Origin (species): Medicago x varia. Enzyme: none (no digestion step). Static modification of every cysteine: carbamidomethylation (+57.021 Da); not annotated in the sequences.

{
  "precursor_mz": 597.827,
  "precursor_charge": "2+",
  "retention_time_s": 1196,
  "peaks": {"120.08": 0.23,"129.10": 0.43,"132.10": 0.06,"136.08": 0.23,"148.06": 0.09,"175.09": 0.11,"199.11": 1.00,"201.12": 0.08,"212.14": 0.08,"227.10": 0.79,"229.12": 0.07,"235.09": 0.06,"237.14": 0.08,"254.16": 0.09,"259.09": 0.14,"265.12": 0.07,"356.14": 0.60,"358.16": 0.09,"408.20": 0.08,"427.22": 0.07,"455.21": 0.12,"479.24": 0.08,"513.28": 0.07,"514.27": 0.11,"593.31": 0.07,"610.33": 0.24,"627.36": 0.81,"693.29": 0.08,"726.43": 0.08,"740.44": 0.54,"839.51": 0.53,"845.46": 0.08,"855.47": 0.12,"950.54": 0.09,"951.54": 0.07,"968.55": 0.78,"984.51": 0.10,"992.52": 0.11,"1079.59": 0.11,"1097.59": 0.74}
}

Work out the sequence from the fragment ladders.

The precursor at m/z 597.827, charge 2+, has a neutral mass of 1193.639 Da.

y series, read from the C-terminus, starting from water plus a proton (19.018):
y1 132.10: +113.08 = L/I
y? 627.36: +495.26 = a gap of unknown composition
y? 740.44: +113.08 = L/I
y? 839.51: +99.07 = V
y? 968.55: +129.04 = E
y? 1097.59: +129.04 = E
From the last y ion to the whole peptide (MH+): 97.06 = P

The b ions, taken from the N-terminus, build up from a proton (1.007):
b2 227.10: +226.09 = a gap that fits E + P (order open)
b3 356.14: +129.04 = E
b4 455.21: +99.07 = V
b? 992.52: +537.31 = a gap of unknown composition
(MH+ - H2O) less the final b ion: 184.12 = a gap that fits A + L/I (order open)

Joining the ladders at b 992.52 and y 627.36: 424.23 = a gap of unknown composition
Joining the ladders at b 992.52 and y 132.10: 71.03 = A

Combined: PEEVL[424.23 Da]AL. These steps give only the mass of each gap. I and L are not distinguished.

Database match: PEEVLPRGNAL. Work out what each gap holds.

PRGN accounts for the 424.23 gap (calc. 424.218).
Its calculated mass is 1193.640 Da, and the precursor gives 1193.639.

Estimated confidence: firm
Peak assignments: y1 (132.10), y6 (627.36), y7 (740.44), y8 (839.51), y9 (968.55), y10 (1097.59), b2 (227.10), b3 (356.14), b4 (455.21), b9 (992.52), y5-17 (513.28), y6-17 (610.33), y9-18 (950.54), y10-18 (1079.59), a2 (199.11), a4 (427.22), int. EV-28 (201.12), int. EV (229.12), int. PR (254.16), int. EE (259.09), int. EEV (358.16)